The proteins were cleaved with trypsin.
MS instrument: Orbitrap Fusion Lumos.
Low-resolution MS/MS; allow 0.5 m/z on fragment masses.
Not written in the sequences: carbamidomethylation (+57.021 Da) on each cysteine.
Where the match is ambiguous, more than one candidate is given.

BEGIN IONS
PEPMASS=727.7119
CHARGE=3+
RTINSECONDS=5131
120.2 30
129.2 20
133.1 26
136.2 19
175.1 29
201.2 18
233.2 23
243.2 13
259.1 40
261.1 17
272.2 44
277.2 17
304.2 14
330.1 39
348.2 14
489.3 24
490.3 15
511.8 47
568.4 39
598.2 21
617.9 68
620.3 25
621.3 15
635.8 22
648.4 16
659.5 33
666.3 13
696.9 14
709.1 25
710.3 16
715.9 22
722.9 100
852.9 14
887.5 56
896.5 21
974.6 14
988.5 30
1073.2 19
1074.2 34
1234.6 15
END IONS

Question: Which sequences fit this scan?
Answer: VRDDANTLHIVPLPYSLEE - confident

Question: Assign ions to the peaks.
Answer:
- b13(2+), 722.9
- b11(2+), 617.9
- b16-18(2+), 887.5
- b9(2+), 511.8
- y2-18, 259.1
- b10(2+), 568.4
- b17(3+), 635.8
- b16(3+), 598.2
- b16(2+), 896.5
- imm. Y, 136.2
- y2, 277.2
- b11, 1234.6
- b15(2+), 852.9
- b12(2+), 666.3

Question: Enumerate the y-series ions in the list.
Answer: y2.

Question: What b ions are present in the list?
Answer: b9, b10, b11, b12, b13, b15, b16 and b17.